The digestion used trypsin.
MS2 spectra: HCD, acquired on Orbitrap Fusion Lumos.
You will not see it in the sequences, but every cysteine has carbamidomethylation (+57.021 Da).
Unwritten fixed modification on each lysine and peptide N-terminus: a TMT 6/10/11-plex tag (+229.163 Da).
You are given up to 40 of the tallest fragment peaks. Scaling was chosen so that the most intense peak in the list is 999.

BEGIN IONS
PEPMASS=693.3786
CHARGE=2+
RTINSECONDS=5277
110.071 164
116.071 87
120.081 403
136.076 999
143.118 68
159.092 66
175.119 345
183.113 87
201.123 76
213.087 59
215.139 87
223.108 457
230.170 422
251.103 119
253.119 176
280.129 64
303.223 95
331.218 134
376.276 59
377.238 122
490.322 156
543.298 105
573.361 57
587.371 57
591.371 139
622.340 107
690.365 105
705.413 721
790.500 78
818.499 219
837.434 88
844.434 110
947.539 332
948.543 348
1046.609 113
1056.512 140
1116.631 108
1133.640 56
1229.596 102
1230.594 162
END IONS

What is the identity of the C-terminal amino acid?
Alanine, written A.

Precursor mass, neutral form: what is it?
1384.743 Da, from (m/z − 1.00728) × 2.

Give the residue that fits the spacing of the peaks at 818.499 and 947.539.
Subtraction gives 129.040, which matches the residue mass of glutamate (E) (129.043).

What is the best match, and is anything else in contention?
FLTNIEVSYA
Probability: 99%

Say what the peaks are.
y2 253.119, b1 377.238, b2 490.322, b3 591.371, b4 705.413, b5 818.499, b6 947.539, b7 1046.609, b8 1133.640, b3-H2O 573.361, a5 790.500, internal LT 215.139, internal SY-CO 223.108, internal SY 251.103, imm(F) 120.081, imm(Y) 136.076, tag ion 230.170, b6 M+1 948.543

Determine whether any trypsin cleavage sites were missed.
No site was missed.